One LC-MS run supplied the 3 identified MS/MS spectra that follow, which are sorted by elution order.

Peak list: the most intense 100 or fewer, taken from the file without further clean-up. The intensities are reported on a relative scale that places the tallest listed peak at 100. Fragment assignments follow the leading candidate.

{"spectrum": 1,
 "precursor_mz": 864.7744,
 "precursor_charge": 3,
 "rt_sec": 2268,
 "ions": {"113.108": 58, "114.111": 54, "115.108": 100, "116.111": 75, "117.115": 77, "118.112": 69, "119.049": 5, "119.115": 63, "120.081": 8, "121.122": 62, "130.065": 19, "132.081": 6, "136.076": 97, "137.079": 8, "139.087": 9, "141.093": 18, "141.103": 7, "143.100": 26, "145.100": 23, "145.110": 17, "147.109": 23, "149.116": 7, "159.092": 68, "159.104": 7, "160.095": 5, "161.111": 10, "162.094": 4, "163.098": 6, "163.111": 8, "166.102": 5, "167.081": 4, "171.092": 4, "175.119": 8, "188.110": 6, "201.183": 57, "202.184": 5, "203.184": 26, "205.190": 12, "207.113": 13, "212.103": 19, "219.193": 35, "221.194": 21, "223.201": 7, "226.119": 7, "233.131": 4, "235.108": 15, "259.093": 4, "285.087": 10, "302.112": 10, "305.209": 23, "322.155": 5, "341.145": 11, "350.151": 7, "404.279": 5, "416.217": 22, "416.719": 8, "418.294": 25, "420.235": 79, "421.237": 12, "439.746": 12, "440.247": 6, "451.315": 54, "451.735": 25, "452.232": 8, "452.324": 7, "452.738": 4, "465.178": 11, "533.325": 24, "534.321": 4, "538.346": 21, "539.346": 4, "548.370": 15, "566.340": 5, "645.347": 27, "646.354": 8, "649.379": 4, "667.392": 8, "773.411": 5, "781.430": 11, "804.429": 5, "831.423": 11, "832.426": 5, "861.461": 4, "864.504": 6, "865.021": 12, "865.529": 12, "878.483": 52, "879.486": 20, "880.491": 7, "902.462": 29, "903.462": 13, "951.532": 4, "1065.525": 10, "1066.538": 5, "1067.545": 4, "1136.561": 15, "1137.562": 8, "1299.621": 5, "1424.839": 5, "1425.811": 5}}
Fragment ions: 451.315 y1, 538.346 y2, 667.392 y3, 781.430 y4, 878.483 y5, 439.746 y5^2, 420.235 b1, 645.347 b3, 831.423 b4, 902.462 b5, 1065.525 b6, 1136.561 b7, 1299.621 b8, 649.379 y3-H2O, 861.461 y5-NH3, 207.113 int(AY-CO), 212.103 int(PN), 226.119 int(PQ), 235.108 int(AY), 302.112 int(WD), 341.145 int(PNE), 136.076 Y immonium, 159.092 W immonium, 305.209 whole tag, 113.108 reporter ion, 114.111 reporter ion, 115.108 reporter ion, 116.111 reporter ion, 117.115 reporter ion, 118.112 reporter ion, 119.115 reporter ion, 121.122 reporter ion, 137.079 Y immonium iso1, 160.095 W immonium iso1, 421.237 b1 iso1, 440.247 y5^2 iso1, 539.346 y2 iso1, 646.354 b3 iso1, 832.426 b4 iso1, 879.486 y5 iso1, 880.491 y5 iso2, 903.462 b5 iso1, 1137.562 b7 iso1
Best candidate: (itraq8)-DPQWAYAYWDIPNESK(itraq8) with an M+1 precursor
Assignment confidence: 0.99
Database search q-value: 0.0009

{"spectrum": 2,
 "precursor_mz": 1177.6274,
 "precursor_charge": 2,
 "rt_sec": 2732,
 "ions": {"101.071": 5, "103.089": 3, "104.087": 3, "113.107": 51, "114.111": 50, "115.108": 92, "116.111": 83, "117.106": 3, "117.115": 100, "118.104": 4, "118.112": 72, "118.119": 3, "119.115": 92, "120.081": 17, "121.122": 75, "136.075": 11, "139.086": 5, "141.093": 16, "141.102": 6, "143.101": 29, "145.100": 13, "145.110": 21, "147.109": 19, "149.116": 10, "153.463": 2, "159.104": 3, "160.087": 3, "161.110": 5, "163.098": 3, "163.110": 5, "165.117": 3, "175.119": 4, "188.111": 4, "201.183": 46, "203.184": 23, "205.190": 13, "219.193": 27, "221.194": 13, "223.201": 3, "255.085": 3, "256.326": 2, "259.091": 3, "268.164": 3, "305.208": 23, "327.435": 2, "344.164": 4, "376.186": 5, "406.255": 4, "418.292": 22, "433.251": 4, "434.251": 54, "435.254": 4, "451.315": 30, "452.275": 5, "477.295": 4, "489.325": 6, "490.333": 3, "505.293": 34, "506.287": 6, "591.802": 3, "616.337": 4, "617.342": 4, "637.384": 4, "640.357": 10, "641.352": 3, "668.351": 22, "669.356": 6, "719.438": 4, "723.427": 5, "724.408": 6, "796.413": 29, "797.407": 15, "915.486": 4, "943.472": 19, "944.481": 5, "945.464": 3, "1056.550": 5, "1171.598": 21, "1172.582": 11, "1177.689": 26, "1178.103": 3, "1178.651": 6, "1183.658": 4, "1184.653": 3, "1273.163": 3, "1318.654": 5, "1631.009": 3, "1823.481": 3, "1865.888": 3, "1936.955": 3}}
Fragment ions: 451.315 y1, 637.384 y3, 724.408 y4, 1183.658 y8, 434.251 b1, 505.293 b2, 668.351 b3, 796.413 b4, 943.472 b5, 1056.550 b6, 1171.598 b7, 1318.654 b8, 406.255 a1, 477.295 a2, 640.357 a3, 915.486 a5, 376.186 int(FID), 101.071 Q immonium, 136.075 Y immonium, 305.208 whole tag, 113.107 reporter ion, 114.111 reporter ion, 115.108 reporter ion, 116.111 reporter ion, 117.106 reporter ion, 117.115 reporter ion, 118.104 reporter ion, 118.112 reporter ion, 118.119 reporter ion, 119.115 reporter ion, 121.122 reporter ion, 435.254 b1 iso1, 669.356 b3 iso1, 944.481 b5 iso1, 1184.653 y8 iso1
Best candidate: (itraq8)-EAYQFIDFLAQSGQ(deam)K(itraq8)
Assignment confidence: 0.90
Lower-ranked matches: (itraq8)-EAYQFIDFLAQ(deam)SGQK(itraq8) [0.05]
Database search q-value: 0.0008

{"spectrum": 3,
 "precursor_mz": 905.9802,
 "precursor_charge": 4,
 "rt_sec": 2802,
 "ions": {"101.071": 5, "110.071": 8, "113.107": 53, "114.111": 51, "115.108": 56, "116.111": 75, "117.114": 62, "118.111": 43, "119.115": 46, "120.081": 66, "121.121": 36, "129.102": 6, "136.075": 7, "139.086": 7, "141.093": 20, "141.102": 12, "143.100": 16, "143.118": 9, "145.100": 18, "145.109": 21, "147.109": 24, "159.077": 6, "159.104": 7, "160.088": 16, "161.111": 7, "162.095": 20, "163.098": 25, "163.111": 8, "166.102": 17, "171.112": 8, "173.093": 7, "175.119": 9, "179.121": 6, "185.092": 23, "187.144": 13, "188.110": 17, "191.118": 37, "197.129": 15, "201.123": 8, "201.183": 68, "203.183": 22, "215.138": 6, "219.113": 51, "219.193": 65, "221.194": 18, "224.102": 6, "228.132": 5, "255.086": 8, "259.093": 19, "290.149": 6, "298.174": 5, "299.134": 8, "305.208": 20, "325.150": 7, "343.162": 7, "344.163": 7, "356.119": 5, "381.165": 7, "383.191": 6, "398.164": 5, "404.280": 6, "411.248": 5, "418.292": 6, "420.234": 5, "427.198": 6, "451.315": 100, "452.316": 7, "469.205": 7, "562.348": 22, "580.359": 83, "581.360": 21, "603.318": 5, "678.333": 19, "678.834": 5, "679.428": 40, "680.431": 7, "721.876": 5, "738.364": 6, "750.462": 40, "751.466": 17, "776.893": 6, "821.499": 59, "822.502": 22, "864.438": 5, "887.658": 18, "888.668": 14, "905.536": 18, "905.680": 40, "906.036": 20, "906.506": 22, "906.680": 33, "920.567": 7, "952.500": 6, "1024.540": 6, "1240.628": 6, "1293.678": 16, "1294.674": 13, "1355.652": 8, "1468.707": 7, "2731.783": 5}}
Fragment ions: 451.315 y1, 580.359 y2, 679.428 y3, 750.462 y4, 821.499 y5, 411.248 y5^2, 920.567 y6, 1293.678 y11, 219.113 b2, 290.149 b3, 1240.628 b13, 1355.652 b14, 678.333 b14^2, 562.348 y2-H2O, 191.118 a2, 228.132 int(IGG), 110.071 H immonium, 113.107 reporter ion, 114.111 reporter ion, 115.108 reporter ion, 116.111 reporter ion, 117.114 reporter ion, 118.111 reporter ion, 119.115 reporter ion, 121.121 reporter ion, 452.316 y1 iso1, 581.360 y2 iso1, 678.834 b14^2 iso1, 680.431 y3 iso1, 751.466 y4 iso1, 822.502 y5 iso1, 1294.674 y11 iso1
Best candidate: FAAGTDAIAHTLADLTATGTTTIIGGGDSVAAVEK(itraq8)
Assignment confidence: 0.90
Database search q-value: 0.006

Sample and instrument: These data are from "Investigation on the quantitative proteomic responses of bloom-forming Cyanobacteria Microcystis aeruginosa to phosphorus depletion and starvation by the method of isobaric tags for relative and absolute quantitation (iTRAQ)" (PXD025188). Sample organism: Microcystis aeruginosa. Experimental condition: strain: FACHB-905; material: cells; medium: BG-11 with varied phosphorus; time: 7 days; mixed conditions: phosphorus 5.4 mg/L (2 replicates), 0.054 mg/L (3 replicates), 0 mg/L (3 replicates); fraction: SCX fraction 5. Protease: trypsin. Mass spectrometer Q Exactive HF, fragmentation HCD.